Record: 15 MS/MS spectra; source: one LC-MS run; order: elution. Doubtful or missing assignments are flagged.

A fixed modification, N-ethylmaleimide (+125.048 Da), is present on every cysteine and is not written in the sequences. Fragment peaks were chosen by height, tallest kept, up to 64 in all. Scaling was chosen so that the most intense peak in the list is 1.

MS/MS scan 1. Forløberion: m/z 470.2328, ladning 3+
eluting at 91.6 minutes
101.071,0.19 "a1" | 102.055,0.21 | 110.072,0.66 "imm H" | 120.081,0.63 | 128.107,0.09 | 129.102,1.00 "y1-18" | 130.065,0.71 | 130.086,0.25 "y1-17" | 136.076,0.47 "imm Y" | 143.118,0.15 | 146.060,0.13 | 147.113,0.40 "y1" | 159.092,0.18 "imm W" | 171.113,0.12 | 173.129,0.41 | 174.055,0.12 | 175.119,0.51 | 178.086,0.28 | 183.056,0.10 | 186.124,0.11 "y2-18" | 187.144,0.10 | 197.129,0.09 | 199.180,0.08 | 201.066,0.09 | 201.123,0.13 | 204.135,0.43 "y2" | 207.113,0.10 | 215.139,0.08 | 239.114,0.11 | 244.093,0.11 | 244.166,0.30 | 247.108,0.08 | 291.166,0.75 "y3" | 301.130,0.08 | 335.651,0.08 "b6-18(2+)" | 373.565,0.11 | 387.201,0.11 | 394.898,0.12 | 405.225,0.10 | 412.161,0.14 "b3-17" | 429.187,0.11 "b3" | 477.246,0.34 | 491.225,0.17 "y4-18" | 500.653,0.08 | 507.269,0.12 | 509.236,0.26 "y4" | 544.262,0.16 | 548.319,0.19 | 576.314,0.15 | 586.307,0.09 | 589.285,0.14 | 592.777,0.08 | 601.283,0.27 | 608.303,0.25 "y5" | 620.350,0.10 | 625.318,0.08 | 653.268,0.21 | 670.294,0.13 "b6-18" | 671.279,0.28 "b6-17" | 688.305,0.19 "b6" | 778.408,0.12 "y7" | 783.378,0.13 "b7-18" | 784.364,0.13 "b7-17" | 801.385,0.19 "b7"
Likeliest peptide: QYHTTGLVW[Dioxidation]SGK
Match confidence: high, 90%
Formula: C63H93N17O20 | Precursor mass error: -1.2 ppm | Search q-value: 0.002

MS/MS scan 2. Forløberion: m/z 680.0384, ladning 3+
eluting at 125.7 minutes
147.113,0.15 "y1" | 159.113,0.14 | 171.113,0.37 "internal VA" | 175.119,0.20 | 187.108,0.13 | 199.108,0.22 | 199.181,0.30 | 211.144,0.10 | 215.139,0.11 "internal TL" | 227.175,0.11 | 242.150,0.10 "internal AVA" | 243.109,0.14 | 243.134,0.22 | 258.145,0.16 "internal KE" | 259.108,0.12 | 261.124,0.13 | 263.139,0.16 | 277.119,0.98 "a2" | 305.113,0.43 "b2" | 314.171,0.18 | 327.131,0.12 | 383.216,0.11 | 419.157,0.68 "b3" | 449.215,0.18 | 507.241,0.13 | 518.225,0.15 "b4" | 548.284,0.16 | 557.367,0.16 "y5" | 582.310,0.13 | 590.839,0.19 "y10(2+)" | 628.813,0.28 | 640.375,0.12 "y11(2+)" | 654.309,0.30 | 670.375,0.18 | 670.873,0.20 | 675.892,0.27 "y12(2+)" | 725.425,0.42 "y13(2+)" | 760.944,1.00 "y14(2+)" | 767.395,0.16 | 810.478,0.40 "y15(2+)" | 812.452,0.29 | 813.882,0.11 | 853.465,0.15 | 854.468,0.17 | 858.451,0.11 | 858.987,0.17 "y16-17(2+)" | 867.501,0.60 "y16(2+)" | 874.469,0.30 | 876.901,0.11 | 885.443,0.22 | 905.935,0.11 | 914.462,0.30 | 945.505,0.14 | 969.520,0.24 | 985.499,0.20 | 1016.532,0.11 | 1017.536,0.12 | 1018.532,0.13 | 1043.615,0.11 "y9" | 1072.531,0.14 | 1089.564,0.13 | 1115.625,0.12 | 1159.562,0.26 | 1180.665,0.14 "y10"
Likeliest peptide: [Delta:H(2)C(2)]-DYNVAVAVHQTKEPVTLK
Match confidence: moderate, 75%

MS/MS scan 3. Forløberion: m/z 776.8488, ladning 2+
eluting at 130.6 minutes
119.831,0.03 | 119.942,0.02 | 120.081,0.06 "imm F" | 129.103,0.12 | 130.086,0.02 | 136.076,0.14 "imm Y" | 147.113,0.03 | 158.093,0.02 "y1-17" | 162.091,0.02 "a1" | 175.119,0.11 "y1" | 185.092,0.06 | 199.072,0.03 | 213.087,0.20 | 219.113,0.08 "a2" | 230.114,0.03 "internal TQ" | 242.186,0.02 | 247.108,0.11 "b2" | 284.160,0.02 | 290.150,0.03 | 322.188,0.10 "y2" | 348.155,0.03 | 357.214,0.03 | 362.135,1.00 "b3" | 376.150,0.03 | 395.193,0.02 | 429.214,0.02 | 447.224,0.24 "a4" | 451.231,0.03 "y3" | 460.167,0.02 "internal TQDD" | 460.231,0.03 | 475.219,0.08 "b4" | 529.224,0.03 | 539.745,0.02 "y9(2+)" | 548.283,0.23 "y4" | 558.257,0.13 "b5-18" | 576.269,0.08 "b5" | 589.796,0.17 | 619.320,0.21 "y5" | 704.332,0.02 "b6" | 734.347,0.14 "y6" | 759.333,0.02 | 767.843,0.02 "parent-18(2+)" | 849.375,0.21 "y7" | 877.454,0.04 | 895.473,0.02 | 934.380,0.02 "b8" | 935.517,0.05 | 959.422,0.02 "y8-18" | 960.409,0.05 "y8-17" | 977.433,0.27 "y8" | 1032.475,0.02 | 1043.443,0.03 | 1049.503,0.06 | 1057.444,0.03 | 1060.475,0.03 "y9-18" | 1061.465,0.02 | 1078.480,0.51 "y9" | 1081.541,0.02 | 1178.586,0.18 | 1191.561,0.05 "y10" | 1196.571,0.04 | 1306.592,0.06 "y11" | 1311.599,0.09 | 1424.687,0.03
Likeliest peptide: [Delta:H(2)C(2)]-YGDITQDDAPEFR
Match confidence: high, 85%
Precursor mass error: -0.7 ppm | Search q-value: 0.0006

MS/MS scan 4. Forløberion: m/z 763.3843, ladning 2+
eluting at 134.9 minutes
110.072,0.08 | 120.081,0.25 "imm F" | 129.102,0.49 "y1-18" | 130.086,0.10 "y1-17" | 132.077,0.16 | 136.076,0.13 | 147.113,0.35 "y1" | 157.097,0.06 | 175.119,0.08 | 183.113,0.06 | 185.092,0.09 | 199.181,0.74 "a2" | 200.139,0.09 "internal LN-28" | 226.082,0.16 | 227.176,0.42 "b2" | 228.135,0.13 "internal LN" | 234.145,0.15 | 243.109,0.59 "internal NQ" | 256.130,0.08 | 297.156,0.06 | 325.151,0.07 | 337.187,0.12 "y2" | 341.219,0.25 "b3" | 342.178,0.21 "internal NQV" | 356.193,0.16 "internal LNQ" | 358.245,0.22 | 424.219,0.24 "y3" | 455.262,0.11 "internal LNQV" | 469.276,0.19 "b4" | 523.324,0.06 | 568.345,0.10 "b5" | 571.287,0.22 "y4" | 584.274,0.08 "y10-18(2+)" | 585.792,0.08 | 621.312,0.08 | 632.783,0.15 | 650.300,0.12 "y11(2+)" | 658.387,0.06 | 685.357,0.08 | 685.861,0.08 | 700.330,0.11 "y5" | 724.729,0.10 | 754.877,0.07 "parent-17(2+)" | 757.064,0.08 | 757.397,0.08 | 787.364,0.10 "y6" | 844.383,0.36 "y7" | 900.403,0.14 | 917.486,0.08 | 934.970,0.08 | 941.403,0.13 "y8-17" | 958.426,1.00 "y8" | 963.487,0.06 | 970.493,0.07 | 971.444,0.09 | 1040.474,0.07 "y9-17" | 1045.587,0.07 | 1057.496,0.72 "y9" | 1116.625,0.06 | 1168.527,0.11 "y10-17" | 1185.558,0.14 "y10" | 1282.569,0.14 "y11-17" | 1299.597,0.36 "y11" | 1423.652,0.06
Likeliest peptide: LLNQVNGSEFSW[Trp->Kynurenin]K
Match confidence: high, 90%
Formula: C68H104N18O22 | Precursor mass error: -2.1 ppm | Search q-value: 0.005

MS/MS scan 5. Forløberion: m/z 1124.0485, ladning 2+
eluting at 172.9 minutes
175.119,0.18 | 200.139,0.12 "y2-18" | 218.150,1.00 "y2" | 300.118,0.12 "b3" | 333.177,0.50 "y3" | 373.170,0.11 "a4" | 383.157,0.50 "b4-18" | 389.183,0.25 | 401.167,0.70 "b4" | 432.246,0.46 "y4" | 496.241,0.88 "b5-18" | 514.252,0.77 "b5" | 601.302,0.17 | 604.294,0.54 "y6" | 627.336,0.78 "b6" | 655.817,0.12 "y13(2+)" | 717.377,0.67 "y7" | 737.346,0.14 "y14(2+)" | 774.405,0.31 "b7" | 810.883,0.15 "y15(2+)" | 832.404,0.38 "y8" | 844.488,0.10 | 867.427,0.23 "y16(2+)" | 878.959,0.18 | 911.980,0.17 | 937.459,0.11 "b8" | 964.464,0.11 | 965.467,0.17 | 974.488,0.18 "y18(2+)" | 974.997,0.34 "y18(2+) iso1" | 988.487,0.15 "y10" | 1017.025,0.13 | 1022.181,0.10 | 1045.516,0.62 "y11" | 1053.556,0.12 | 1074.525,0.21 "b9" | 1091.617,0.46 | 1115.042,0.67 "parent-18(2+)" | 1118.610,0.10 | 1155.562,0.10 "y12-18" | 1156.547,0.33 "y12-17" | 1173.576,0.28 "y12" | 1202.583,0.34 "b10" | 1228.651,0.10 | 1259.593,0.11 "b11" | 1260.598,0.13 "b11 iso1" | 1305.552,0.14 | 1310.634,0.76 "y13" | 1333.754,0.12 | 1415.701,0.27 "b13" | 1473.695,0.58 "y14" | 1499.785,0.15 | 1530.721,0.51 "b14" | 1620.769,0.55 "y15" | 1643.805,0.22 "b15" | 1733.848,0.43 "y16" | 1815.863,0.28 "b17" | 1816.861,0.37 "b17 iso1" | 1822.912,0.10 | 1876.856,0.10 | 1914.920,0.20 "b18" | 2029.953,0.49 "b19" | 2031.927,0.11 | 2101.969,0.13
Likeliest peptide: [Acetyl]-AADTILFYHQGGVDIGDVDAK
Match confidence: moderate, 75%

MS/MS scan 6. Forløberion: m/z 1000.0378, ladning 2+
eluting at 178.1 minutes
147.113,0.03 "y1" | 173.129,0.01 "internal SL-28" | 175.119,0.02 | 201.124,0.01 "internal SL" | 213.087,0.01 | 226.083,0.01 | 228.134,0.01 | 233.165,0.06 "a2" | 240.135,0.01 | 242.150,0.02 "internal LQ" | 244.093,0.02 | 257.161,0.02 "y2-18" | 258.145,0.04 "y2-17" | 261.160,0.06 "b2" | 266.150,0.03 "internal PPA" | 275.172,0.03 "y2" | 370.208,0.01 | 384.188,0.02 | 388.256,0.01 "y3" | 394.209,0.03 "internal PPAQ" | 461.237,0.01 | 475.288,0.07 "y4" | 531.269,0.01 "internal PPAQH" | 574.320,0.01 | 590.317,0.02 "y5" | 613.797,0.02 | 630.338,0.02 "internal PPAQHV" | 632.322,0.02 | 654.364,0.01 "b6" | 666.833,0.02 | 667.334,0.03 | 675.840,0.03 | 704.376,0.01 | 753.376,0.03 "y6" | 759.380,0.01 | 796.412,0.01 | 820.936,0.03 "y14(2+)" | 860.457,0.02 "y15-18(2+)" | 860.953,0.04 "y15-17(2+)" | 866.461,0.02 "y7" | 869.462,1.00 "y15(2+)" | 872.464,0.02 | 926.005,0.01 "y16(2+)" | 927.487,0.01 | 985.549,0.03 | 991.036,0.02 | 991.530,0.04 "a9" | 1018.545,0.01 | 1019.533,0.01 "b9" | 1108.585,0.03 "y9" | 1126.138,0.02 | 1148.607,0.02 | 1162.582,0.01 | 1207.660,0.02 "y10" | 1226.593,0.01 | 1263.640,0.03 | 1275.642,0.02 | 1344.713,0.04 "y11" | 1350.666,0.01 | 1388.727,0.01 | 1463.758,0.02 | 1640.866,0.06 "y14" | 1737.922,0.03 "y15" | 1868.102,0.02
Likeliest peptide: FLPPAQHVELLYDSLQK at M+1
Match confidence: very high, 99%
Formula: C94H144N22O26 | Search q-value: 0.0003

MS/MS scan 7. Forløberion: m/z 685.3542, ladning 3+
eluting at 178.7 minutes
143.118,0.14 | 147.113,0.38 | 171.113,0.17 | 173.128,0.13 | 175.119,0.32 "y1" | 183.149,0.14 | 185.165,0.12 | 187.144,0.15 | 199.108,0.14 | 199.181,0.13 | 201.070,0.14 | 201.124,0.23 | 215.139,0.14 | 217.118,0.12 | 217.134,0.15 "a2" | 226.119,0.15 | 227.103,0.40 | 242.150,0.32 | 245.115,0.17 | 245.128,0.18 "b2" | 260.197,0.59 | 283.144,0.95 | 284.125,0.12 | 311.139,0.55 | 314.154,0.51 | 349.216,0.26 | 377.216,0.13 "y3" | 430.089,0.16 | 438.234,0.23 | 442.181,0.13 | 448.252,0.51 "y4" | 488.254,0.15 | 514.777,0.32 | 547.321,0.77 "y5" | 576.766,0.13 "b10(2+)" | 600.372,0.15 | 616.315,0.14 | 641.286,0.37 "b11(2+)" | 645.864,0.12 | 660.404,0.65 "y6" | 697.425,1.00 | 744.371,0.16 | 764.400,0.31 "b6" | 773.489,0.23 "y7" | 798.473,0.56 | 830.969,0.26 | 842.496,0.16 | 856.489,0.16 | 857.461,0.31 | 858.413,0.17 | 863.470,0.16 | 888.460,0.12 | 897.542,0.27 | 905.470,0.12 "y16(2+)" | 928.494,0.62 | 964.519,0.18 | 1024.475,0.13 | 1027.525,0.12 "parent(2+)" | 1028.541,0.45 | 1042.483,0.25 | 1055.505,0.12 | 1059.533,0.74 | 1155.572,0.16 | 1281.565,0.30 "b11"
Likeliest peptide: [Delta:H(2)C(2)]-FAYKVEGSDEEIIVATTR
Match confidence: moderate, 70%

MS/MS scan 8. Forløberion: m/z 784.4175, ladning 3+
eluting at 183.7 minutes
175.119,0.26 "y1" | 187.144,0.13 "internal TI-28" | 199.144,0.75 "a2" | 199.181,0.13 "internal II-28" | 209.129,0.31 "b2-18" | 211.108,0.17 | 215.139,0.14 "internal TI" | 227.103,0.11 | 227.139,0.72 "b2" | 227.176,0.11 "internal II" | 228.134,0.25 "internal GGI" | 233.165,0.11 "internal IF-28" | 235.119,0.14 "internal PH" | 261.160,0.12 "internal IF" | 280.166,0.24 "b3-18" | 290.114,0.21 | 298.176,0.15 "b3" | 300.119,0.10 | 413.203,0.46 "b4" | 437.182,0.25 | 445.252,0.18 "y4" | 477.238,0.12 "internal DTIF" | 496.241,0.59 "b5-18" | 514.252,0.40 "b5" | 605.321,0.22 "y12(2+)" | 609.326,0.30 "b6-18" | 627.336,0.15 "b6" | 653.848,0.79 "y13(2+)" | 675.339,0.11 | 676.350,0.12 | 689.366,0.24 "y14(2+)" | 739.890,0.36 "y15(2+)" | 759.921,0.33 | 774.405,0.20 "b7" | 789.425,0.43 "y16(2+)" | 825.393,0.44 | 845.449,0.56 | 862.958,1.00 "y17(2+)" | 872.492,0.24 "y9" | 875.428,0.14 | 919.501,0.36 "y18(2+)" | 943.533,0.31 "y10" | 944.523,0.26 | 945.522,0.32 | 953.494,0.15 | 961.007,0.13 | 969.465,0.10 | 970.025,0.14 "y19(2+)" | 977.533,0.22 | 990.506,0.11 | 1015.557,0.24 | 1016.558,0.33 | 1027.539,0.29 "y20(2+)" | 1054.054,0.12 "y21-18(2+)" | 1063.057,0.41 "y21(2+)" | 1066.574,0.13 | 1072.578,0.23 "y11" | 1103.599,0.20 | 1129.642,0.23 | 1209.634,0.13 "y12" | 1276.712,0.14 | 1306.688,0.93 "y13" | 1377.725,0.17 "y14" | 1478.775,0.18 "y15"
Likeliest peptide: [Delta:H(2)C(2)]-ISADTIFVTAPHEASGGIIGVNR
Match confidence: high, 85%
Precursor mass error: +1.1 ppm | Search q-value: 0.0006

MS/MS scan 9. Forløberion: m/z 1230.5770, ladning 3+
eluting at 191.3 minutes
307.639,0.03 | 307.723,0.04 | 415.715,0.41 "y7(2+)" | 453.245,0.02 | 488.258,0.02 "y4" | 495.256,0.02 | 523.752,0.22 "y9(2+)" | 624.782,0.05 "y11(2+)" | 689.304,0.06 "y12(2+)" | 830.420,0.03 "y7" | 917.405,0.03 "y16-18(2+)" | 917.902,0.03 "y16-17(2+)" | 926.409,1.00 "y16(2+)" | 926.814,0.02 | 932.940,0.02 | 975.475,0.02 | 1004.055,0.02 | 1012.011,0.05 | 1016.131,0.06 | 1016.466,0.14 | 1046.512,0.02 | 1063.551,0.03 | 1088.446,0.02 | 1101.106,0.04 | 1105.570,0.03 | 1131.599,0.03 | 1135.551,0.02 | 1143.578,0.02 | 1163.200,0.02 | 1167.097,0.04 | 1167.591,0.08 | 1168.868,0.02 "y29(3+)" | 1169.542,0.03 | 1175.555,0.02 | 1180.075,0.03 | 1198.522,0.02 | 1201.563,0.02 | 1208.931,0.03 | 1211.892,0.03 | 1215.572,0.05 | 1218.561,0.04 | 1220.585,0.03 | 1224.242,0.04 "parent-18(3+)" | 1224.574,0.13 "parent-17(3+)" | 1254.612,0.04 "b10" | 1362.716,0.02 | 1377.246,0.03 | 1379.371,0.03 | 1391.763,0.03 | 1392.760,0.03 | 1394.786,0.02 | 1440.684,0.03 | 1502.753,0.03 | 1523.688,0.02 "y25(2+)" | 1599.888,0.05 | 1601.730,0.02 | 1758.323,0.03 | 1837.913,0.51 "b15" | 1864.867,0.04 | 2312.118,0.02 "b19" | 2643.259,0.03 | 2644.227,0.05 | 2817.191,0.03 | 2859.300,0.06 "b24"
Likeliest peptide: LAPFVDRYYEILQNDPTFEESDTDGRENAQR at M+1
Match confidence: high, 90%
Formula: C160H238N44O57 | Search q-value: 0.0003

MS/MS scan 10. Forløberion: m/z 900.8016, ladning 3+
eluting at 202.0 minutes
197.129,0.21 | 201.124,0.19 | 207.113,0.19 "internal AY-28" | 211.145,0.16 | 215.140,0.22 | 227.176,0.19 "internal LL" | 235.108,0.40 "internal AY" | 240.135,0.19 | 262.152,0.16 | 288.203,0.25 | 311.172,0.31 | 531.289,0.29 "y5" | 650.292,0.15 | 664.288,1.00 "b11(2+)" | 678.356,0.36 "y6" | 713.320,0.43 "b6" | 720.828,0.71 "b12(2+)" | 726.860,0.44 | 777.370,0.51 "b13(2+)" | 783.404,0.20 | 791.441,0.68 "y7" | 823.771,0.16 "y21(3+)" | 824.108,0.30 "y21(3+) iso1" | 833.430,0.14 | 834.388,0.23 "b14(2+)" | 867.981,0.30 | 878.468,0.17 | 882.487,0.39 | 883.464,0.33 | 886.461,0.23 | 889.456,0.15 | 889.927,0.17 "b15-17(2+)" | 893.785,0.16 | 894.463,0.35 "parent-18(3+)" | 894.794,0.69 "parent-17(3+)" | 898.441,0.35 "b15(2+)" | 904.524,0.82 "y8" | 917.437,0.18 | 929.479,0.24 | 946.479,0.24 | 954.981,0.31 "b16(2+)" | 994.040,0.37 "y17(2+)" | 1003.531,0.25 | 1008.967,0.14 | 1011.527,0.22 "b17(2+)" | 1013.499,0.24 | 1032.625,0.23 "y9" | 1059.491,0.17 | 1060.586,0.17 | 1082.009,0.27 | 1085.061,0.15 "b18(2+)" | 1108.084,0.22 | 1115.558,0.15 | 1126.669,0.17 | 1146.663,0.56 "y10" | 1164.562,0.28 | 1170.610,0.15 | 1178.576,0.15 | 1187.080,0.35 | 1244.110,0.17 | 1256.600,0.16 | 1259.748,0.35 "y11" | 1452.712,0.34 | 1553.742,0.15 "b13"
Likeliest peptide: TENRPDHAYNELLNKLIFGIGER at M+1
Match confidence: high, 90%
Formula: C119H187N35O37 | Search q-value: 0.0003

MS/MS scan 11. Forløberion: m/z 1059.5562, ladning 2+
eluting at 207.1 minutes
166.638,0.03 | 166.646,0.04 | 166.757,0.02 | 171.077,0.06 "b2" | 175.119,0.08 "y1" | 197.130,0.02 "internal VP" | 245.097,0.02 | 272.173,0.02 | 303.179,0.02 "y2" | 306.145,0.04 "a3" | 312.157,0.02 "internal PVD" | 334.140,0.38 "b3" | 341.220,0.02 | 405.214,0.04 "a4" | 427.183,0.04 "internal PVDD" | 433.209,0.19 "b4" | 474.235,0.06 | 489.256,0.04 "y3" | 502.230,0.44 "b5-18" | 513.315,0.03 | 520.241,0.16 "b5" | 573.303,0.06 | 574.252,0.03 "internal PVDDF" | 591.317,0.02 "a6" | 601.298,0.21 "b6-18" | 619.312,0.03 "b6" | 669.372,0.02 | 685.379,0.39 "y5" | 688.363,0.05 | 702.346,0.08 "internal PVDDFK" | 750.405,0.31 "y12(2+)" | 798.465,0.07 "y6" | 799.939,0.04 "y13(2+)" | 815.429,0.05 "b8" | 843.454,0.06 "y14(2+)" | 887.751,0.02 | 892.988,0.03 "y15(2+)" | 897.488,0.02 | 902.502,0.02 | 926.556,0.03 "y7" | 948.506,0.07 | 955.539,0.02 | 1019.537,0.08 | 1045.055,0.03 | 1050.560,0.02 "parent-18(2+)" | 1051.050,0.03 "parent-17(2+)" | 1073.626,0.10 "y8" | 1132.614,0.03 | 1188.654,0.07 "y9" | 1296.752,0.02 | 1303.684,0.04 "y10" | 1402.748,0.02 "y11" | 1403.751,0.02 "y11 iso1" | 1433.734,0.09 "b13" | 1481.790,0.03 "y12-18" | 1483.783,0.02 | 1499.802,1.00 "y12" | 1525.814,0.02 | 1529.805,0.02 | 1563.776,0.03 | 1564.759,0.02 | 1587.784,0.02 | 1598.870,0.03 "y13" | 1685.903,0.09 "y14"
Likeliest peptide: [Delta:H(2)C(2)]-SGYVSVPVDDFKIPVWQR
Match confidence: high, 90%
Precursor mass error: +1.5 ppm | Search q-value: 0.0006

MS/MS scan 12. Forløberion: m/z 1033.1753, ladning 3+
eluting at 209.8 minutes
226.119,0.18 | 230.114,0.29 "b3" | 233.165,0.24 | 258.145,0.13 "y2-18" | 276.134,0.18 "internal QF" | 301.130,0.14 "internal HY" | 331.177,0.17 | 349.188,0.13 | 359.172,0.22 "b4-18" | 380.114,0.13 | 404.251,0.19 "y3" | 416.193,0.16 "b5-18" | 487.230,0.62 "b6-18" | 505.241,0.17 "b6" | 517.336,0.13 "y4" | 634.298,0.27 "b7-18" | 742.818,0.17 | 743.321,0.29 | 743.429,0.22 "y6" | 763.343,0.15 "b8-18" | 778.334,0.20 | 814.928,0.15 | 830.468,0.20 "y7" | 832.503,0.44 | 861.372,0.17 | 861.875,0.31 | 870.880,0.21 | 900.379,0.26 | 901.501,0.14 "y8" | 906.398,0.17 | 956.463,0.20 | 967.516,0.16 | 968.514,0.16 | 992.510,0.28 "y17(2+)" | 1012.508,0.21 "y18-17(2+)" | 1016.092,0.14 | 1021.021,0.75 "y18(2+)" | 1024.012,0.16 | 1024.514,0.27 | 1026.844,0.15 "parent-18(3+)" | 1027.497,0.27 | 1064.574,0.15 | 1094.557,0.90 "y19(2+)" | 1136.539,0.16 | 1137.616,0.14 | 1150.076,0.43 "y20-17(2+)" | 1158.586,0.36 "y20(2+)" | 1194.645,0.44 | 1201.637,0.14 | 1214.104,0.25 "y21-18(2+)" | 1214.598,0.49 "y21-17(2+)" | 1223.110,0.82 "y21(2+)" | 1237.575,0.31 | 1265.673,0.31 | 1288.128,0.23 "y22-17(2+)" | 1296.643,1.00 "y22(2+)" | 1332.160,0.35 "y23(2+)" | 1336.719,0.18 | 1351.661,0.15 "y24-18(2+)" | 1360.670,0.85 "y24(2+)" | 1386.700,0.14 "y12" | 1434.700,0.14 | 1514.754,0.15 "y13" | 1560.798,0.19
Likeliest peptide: AGTFGAFEQFGNELLQANHYASPEIKEK at M+1
Match confidence: very high, 99%
Formula: C140H206N36O44 | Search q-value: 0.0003

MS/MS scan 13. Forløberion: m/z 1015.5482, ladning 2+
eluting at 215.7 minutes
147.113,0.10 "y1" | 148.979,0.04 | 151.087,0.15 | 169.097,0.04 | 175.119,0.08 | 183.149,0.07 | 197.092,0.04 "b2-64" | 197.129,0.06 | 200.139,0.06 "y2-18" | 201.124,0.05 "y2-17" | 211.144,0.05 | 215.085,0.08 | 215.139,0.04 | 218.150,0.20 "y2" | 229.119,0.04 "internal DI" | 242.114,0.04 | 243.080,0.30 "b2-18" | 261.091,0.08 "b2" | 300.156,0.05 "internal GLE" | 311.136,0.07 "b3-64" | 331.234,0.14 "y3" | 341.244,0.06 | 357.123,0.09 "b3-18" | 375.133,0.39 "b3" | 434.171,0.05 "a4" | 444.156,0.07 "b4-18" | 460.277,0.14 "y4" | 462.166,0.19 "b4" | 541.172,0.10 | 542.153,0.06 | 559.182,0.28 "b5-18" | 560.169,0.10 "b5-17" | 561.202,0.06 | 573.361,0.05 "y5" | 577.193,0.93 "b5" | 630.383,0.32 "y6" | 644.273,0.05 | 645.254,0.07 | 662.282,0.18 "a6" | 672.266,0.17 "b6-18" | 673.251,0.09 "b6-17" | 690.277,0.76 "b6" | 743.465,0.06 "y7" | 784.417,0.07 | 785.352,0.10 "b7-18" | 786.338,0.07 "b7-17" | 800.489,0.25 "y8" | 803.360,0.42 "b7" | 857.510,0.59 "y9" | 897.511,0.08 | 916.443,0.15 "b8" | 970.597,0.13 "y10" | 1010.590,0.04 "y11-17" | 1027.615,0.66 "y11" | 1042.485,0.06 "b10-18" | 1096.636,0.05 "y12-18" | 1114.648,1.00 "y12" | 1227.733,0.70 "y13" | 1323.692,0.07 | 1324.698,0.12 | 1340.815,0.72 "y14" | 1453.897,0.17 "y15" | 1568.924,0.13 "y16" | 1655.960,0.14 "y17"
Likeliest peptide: [Acetyl]-M[Oxidation]ANSDILLSGLGGLGLEIAK
Match confidence: very low, 30%

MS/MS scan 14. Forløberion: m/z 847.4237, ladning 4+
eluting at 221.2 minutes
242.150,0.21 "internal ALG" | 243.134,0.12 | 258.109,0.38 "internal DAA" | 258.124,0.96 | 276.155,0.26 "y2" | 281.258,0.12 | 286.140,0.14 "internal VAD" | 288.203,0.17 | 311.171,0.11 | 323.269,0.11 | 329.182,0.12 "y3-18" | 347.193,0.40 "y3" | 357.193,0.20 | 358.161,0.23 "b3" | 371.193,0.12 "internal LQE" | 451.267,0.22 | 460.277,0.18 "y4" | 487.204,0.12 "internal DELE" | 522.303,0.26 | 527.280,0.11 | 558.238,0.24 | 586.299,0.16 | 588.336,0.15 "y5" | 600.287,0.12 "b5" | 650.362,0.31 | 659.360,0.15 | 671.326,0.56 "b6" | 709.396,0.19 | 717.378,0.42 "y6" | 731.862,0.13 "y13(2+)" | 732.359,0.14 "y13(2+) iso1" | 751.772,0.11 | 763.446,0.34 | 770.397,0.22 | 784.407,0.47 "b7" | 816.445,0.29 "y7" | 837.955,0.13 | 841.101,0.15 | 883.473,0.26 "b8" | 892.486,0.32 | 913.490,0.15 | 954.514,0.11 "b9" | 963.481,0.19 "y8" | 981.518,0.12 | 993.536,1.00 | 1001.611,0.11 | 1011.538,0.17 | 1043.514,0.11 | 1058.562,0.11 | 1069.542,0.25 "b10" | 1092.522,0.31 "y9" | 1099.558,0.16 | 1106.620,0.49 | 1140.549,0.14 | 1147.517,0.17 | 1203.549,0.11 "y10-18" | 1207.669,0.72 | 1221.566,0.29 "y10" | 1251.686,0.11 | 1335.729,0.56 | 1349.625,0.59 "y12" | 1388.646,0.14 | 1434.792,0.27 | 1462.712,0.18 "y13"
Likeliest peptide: IDELEAIVADLQEQVDAALGAEEM[Oxidation]VEQLAEK at M+1
Match confidence: very high, 98%
Formula: C144H237N35O56S | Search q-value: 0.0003

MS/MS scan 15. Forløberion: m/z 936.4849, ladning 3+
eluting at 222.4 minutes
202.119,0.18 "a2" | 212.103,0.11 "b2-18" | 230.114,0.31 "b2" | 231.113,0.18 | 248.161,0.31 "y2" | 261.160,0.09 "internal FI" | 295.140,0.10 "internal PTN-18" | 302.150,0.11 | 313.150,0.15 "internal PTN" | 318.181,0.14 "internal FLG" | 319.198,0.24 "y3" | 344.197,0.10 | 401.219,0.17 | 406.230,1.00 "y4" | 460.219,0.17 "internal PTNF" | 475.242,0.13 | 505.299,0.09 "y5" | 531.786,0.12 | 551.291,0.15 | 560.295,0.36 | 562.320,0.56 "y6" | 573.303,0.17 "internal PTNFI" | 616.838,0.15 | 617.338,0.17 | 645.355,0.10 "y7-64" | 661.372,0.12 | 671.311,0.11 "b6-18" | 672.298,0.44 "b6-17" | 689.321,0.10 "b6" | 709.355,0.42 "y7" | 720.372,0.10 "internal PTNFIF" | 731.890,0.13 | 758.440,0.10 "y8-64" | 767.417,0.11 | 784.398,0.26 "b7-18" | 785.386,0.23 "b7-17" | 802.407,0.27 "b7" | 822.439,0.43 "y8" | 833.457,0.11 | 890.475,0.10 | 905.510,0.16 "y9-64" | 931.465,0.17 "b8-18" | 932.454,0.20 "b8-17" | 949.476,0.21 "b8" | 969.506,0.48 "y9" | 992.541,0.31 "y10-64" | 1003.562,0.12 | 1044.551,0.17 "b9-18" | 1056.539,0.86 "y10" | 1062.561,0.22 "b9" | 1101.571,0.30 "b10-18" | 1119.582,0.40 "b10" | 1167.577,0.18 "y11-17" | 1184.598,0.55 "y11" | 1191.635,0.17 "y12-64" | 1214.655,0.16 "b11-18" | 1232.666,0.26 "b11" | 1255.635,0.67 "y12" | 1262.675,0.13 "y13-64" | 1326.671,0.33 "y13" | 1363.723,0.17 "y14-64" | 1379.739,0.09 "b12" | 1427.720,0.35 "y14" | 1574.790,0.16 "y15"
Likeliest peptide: QTPTNFIFLGLFTAAQSFLM[Oxidation]GVSATK at M+1
Match confidence: very high, 99%
Formula: C130H200N30O37S | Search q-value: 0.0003

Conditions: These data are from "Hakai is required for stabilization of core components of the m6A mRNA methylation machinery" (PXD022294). Origin (species): Drosophila melanogaster. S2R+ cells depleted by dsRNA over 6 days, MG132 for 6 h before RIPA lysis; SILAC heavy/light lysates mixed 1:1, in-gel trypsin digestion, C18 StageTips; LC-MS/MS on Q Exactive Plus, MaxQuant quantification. Sample conditions: strain: S2R+; material: cells; genotype: control knockdown (lacZ dsRNA). Digestion: trypsin. Precursors were fragmented using HCD; instrument: Q Exactive Plus.